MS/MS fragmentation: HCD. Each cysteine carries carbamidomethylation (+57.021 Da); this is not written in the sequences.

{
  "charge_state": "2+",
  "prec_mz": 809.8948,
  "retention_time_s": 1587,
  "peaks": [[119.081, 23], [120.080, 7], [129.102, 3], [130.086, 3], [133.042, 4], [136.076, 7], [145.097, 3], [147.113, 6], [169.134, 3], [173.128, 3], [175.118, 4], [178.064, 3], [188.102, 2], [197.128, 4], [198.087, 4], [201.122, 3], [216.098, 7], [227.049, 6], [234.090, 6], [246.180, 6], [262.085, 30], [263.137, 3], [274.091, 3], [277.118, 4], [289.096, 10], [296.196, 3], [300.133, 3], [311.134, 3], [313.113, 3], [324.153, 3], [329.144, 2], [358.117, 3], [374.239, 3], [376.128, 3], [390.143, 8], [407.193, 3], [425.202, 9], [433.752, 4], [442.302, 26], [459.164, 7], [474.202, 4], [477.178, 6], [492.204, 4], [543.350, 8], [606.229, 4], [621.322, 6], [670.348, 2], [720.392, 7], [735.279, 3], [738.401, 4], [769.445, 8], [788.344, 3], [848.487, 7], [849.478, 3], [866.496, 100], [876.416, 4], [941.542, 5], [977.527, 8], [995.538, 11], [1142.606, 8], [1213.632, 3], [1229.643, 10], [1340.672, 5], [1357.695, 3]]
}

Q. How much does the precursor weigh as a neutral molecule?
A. 1617.775 Da, the result of (m/z minus 1.00728) times 2.

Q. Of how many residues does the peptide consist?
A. It has 14 residues.

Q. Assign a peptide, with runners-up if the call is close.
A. TCQSFEPPETPVVK - firm

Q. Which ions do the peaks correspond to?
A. 120.080 [imm F], 129.102 [y1-H2O], 130.086 [y1-NH3], 133.042 [imm C(cam)], 147.113 [y1], 169.134 [int. PV-CO], 188.102 [int. QS-CO], 197.128 [int. PV], 198.087 [int. QS-H2O], 216.098 [int. QS], 234.090 [a2], 246.180 [y2], 262.085 [b2], 277.118 [int. FE], 289.096 [int. CQ], 296.196 [int. PVV], 324.153 [int. EPP], 358.117 [int. CQS-H2O], 376.128 [int. CQS], 390.143 [b3], 425.202 [int. PPET], 433.752 [y8 2+], 442.302 [y4], 459.164 [b4-H2O], 477.178 [b4], 492.204 [int. QSFE], 543.350 [y5], 606.229 [b5-H2O], 621.322 [int. PPETPV], 670.348 [y12-H2O 2+], 735.279 [b6-H2O], 769.445 [y7], 848.487 [y8-H2O], 849.478 [y8-NH3], 866.496 [y8], 977.527 [y9-H2O], 995.538 [y9], 1142.606 [y10], 1229.643 [y11], 1340.672 [y12-NH3], 1357.695 [y12]

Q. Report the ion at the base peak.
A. m/z: 866.496 | Ion: y8 | Description: the last 8 residues (PPETPVVK), charge 1+

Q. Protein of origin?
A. Macrophage colony-stimulating factor 1 (CSF1, P09603), residues 257 to 270.

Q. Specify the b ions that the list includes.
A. b2, b3 and b4.

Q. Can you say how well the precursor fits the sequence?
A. m/z calculated: 809.8927. Resulting error: +2.6 ppm.